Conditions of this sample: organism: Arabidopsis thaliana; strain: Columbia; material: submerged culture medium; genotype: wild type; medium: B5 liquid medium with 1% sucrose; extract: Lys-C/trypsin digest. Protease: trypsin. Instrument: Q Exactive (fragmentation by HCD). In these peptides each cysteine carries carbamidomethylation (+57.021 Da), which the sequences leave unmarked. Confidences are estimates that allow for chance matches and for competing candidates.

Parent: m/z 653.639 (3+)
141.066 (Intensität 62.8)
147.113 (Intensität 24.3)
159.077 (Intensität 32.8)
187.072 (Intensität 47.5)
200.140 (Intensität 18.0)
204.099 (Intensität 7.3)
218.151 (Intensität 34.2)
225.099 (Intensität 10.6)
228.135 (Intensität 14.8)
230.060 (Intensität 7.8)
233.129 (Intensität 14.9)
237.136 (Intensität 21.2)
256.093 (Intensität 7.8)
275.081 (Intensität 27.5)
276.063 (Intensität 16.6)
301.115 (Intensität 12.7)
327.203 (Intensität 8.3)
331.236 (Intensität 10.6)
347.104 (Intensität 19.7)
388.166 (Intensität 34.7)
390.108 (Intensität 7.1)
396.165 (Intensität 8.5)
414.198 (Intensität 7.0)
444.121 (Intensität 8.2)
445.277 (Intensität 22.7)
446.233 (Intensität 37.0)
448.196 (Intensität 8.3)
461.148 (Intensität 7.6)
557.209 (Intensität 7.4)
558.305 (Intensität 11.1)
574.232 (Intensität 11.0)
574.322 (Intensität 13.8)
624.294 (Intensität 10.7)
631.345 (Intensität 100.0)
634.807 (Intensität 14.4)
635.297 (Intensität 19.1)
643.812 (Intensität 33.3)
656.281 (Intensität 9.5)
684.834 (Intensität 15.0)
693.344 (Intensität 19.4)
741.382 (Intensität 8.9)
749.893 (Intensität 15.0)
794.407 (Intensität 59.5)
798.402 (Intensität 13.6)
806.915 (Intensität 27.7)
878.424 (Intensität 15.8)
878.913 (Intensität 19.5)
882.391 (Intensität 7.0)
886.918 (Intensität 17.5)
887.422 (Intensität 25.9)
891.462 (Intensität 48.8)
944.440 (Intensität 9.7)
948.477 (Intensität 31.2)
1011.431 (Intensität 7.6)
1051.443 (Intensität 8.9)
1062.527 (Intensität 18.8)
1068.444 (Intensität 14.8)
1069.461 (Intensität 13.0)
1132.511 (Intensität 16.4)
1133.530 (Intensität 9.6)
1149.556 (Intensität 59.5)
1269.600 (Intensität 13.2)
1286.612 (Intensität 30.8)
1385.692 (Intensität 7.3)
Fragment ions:
147.113,y1 +K
218.151,y2 +A
331.236,y3 +L
445.277,y4 +N
574.322,y5 +E
631.345,y6 +G
794.407,y7 +Y
891.462,y8 +P
446.233,y8++
948.477,y9 +G
1062.527,y10 +N
1149.556,y11 +S
1286.612,y12 +H
643.812,y12++
1385.692,y13 +V
693.344,y13++
749.893,y14++ +L
806.915,y15++ +N
886.918,y16++ +C
944.440,y17++ +D
187.072,b2 +AD
347.104,b3 +C
461.148,b4 +N
574.232,b5 +L
1011.431,b9
1068.444,b10 +G
200.140,y2-H2O
1269.600,y12-NH3
634.807,y12-H2O++
635.297,y12-NH3++
684.834,y13-NH3++
741.382,y14-NH3++
798.402,y15-NH3++
878.424,y16-NH3++
444.121,b4-NH3
557.209,b5-NH3
656.281,b6-NH3
1051.443,b10-NH3
159.077,a2
225.099,int. HS
228.135,int. NL
237.136,int. VH
275.081,int. CN
301.115,int. GEN
327.203,int. NLV
388.166,int. CNL
390.108,int. DCN
396.165,int. HSNG
414.198,int. GENL
887.422,y16++ 13C
Best match: ADCNLVHSNGPYGENLAK
ID confidence: near certain, 99%
Formula: C82H127N25O29S | Theoretical neutral mass: 1957.8952 Da | Intensity explained: 84% | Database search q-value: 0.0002 | Residues the ladder does not order: none